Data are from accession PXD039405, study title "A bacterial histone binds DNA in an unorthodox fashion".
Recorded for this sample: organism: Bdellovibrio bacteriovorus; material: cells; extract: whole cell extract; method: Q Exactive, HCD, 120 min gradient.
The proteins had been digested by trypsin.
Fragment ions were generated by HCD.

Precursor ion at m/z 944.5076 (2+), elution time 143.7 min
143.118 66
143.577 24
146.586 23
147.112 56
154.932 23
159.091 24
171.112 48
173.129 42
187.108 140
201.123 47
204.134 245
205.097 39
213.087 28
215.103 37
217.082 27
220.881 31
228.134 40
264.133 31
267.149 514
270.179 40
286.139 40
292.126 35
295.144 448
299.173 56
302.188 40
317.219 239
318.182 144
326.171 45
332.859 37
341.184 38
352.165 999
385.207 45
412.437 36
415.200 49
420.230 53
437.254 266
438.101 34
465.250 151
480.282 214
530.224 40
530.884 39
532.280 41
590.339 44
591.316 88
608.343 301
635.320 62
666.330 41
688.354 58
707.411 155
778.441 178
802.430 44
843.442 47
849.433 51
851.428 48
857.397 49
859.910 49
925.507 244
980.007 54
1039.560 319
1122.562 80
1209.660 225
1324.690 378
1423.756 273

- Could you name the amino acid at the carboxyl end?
  Lysine [K].

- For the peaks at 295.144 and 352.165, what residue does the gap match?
  Gap of 57.021 observed, consistent with residue mass 57.021 for glycine (G).

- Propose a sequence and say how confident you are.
  FFGLVDGLNFAVQYLGK
Match confidence: near certain

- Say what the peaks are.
  143.118 -> int GL-CO; 147.112 -> y1; 171.112 -> int GL; 187.108 -> y2-NH3; 204.134 -> y2; 205.097 -> int FG; 215.103 -> int VD; 228.134 -> int LN; 264.133 -> int QY-CO; 267.149 -> a2; 270.179 -> int GLV; 286.139 -> int DGL; 292.126 -> int QY; 295.144 -> b2; 299.173 -> int AVQ; 317.219 -> y3; 318.182 -> int FGL; 352.165 -> b3; 385.207 -> int GLVD; 437.254 -> a4; 465.250 -> b4; 480.282 -> y4; 591.316 -> y5-NH3; 608.343 -> y5; 707.411 -> y6; 778.441 -> y7; 925.507 -> y8; 1039.560 -> y9; 1209.660 -> y11; 1324.690 -> y12; 1423.756 -> y13

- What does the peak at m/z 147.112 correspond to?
  m/z 147.112 is y1: the last residue (K), charge 1+.

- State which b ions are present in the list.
  b2, b3 and b4.

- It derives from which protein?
  Outer membrane porin F (ompF, P02931, Escherichia coli), residues 166 to 182.